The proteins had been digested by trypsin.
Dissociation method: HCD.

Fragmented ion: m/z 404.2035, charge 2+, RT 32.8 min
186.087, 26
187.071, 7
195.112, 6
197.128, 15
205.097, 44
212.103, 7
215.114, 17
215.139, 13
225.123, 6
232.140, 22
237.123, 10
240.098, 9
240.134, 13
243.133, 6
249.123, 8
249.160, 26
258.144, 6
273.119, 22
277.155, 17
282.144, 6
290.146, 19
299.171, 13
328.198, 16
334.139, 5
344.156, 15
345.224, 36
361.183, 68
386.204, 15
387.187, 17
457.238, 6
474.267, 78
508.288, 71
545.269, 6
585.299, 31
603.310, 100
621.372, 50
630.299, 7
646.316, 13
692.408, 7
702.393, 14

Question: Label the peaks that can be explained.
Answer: y(2) at 290.146, y(3) at 361.183, y(4) at 474.267, y(5) at 603.310, b(2) at 205.097, b(3) at 334.139, y(2)-NH3 at 273.119, y(3)-NH3 at 344.156, y(4)-NH3 at 457.238, y(5)-H2O at 585.299, AD internal at 187.071, EL-CO internal at 215.139, EL-H2O internal at 225.123, EL internal at 243.133

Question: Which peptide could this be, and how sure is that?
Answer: GFELADR
P(correct): 99%
Apparently also in the isolation window: NALYLGR [z=2] - b(2) at 186.087, y(2) at 232.140, b(3) at 299.171, y(3) at 345.224, y(4) at 508.288, y(5) at 621.372, y(6) at 692.408